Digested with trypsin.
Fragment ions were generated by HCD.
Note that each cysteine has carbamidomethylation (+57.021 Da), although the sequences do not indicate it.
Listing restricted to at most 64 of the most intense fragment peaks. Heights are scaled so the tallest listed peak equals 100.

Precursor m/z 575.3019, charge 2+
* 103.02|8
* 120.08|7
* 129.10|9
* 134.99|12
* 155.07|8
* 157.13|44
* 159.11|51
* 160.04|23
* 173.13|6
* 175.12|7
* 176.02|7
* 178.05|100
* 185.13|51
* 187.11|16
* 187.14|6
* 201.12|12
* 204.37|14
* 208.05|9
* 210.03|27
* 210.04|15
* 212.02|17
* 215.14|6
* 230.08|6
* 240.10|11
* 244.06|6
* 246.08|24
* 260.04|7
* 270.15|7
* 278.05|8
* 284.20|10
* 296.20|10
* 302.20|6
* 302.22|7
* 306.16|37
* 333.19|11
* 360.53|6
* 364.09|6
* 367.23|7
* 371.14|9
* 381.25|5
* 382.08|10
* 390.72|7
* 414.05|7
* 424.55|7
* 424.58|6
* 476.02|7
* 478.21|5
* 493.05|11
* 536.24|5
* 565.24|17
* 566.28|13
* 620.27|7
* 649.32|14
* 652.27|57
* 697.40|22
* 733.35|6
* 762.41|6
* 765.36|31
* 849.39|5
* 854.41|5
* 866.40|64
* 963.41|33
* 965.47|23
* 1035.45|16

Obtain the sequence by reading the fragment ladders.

Since the precursor at m/z 575.3019 has charge 2+, its neutral mass is 1148.589 Da.

The y ions, taken from the C-terminus, build up from water plus a proton (19.018):
y1 175.12: +156.10 = R
y2 306.16: +131.04 = M
y4 478.21: +172.05 = a gap that fits D + G (order open)
y5 565.24: +87.03 = S
y6 652.27: +87.03 = S
y7 765.36: +113.09 = L/I
y8 866.40: +101.04 = T
y9 965.47: +99.07 = V
Going from the last y ion to the whole peptide (MH+): 184.13 = a gap that fits A + L/I (order open)

b series | from N-terminus | start H+ (1.007):
b2 185.13: +184.12 = a gap that fits A + L/I (order open)
b3 284.20: +99.07 = V

So far the sequence reads [184.12]VTLSS[172.05]MR, with masses in place of the unread parts. Leu and Ile weigh the same, so both are written L.

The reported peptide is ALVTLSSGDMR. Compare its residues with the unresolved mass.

184.12: AL, 184.121 by calculation
172.05: GD, 172.048 by calculation
The whole peptide comes to 1148.586 Da, against 1148.589 measured.

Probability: 99%
Peak annotations: 157.13 is a2 | 175.12 is y1 | 185.13 is b2 | 284.20 is b3 | 306.16 is y2 | 367.23 is b4-H2O | 478.21 is y4 | 565.24 is y5 | 652.27 is y6 | 765.36 is y7 | 866.40 is y8 | 965.47 is y9